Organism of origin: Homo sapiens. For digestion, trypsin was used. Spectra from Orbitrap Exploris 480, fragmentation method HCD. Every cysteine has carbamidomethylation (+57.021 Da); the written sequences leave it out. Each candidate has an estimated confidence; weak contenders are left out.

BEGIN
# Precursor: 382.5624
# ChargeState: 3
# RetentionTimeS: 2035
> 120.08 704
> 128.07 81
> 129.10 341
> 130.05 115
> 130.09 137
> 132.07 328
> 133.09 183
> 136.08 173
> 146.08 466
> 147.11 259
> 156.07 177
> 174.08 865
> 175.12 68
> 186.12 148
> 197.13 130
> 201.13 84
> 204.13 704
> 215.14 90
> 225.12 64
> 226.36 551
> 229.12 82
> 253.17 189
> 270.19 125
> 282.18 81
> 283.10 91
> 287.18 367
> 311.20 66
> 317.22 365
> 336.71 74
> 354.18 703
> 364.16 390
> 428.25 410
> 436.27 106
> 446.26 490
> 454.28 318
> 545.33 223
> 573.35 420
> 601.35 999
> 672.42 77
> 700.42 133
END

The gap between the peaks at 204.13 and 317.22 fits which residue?
The residue matching the gap of 113.09 is leucine or isoleucine (L/I), residue mass 113.08.

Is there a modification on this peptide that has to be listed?
No modification to report.

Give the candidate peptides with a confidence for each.
- LRPSFVEIGK: firm, 99%

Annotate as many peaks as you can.
120.08: imm F, 129.10: y1-H2O, 130.09: y1-NH3, 147.11: y1, 186.12: y2-H2O, 201.13: VE-CO internal, 204.13: y2, 229.12: VE internal, 253.17: b2-NH3, 270.19: b2, 317.22: y3, 428.25: y4-H2O, 436.27: b4-H2O, 446.26: y4, 454.28: b4, 545.33: y5, 573.35: a5, 601.35: b5, 672.42: a6, 700.42: b6

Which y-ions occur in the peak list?
y1, y2, y3, y4 and y5.